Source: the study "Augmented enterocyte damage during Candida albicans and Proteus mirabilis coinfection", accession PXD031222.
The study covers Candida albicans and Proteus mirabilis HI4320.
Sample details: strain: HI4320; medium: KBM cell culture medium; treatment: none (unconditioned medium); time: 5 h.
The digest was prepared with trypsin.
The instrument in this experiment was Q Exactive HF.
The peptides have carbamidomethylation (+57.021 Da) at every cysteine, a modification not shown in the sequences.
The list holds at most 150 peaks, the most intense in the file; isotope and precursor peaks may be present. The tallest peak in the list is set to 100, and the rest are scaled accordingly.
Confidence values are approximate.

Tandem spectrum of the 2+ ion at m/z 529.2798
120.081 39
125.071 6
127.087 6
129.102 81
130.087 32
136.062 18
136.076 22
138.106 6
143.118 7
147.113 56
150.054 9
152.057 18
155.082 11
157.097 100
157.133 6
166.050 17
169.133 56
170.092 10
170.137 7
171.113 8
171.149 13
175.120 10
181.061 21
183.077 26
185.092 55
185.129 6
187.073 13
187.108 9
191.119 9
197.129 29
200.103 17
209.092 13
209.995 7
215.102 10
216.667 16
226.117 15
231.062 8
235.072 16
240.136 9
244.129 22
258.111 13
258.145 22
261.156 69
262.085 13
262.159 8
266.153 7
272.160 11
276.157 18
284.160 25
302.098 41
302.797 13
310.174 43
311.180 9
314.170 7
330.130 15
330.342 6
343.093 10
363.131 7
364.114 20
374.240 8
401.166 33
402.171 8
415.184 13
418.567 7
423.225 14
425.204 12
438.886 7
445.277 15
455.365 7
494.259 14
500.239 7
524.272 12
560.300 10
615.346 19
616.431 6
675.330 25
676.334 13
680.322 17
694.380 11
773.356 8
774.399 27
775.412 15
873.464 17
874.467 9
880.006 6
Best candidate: SPVVDDAINK [almost certain, 99%]
Chemical formula: C45H76N12O17; Error: -0.1 ppm; Backbone bonds with an ion: 8 of 9; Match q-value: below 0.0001; Protein: Fructose-6-phosphate aldolase (fsaA, B4EY29); Residues: 197-206; Neutral mass: 1056.545 Da; Order not shown by the fragments: S1-P2
Ion assignments:
- 147.113: y1+
- 261.156: y2+
- 374.240: y3+
- 445.277: y4+
- 560.300: y5+
- 675.330: y6+
- 774.399: y7+
- 873.464: y8+
- 185.092: b2+
- 284.160: b3+
- 129.102: y1-H2O+
- 130.087: y1-NH3+
- 244.129: y2-NH3+
- 266.153: b3-H2O+
- 157.097: a2+
- 302.098: int(DDA)
- 314.170: int(VVD)
- 330.130: int(VDD)
- 401.166: int(VDDA)
- 415.184: int(DDAI)
- 262.159: y2+ isotope
- 402.171: int(VDDA) isotope
- 676.334: y6+ isotope
- 874.467: y8+ isotope